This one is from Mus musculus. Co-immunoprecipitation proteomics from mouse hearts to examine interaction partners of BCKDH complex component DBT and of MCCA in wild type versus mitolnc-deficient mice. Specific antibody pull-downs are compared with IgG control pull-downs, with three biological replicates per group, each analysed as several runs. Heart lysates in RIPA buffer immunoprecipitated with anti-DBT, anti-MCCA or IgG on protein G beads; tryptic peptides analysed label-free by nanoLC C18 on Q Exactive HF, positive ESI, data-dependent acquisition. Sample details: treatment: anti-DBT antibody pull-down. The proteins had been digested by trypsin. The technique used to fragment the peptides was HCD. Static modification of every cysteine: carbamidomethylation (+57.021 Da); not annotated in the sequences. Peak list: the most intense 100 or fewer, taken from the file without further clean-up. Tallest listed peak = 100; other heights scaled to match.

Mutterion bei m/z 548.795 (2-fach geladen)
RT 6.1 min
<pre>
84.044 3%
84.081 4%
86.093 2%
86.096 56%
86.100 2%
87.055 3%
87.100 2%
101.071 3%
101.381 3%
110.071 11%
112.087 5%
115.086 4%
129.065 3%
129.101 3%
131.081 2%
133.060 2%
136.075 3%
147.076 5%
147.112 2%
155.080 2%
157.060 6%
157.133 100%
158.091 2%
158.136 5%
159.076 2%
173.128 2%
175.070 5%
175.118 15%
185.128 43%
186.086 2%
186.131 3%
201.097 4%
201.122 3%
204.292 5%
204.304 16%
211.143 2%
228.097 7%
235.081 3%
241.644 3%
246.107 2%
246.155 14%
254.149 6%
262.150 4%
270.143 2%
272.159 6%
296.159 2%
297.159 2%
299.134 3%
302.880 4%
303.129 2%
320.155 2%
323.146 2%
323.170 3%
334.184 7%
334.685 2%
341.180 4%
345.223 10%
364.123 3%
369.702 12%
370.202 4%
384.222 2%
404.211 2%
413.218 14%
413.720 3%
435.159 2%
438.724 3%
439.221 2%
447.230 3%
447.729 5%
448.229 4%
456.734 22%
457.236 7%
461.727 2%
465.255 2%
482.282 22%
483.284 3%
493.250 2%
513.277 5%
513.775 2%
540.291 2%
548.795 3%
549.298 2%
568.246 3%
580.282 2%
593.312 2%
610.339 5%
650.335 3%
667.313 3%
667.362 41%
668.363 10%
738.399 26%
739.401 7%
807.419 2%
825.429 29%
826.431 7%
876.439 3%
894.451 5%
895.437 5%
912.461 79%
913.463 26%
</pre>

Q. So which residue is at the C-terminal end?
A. Arginine (R).

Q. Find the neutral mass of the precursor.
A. Using (m/z − 1.00728) × 2, the mass is 1095.575 Da.

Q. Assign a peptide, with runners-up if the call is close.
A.
1) ALSSAGQHVAR, 0.99

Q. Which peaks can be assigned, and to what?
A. 84.044 (imm. Q-17), 86.096 (imm. L/I), 87.100 (imm. L/I M+1), 101.071 (imm. Q), 110.071 (imm. H), 112.087 (imm. R-17), 129.065 (internal AG), 131.081 (internal SA-28), 147.076 (internal SS-28), 157.060 (internal SS-18), 157.133 (a2), 158.091 (y1-17), 158.136 (a2 M+1), 159.076 (internal SA), 173.128 (internal LS-28), 175.070 (internal SS), 175.118 (y1), 185.128 (b2), 186.086 (internal GQ), 186.131 (b2 M+1), 201.122 (internal LS), 228.097 (internal SSA-18), 246.107 (internal SSA), 246.155 (y2), 254.149 (b3-18), 272.159 (b3), 297.159 (y5-17^2), 303.129 (internal SSAG), 323.146 (internal GQH), 334.184 (y6^2), 334.685 (y6^2 M+1), 341.180 (b4-18), 345.223 (y3), 369.702 (y7^2), 370.202 (y7^2 M+1), 404.211 (y8-18^2), 413.218 (y8^2), 413.720 (y8^2 M+1), 447.729 (y9-18^2), 448.229 (y9-18^2 M+1), 456.734 (y9^2), 457.236 (y9^2 M+1), 465.255 (y4-17), 482.282 (y4), 483.284 (y4 M+1), 513.277 (y10^2), 513.775 (y10^2 M+1), 548.795 (precursor^2), 549.298 (precursor^2 M+1), 593.312 (y5-17), 610.339 (y5), 650.335 (y6-17), 667.362 (y6), 668.363 (y6 M+1), 738.399 (y7), 739.401 (y7 M+1), 807.419 (y8-18), 825.429 (y8), 826.431 (y8 M+1), 894.451 (y9-18), 895.437 (y9-17), 912.461 (y9), 913.463 (y9 M+1)

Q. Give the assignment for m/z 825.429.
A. Identity of m/z 825.429: y8 - the last 8 residues (SAGQHVAR), charge 1+.

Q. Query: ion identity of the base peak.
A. The signal at m/z 157.133 is annotated a2: the first 2 residues (AL), charge 1+, minus CO.

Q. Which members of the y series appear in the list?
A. y1, y2, y3, y4, y5, y6, y7, y8, y9 and y10.

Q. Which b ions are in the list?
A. b2 and b3.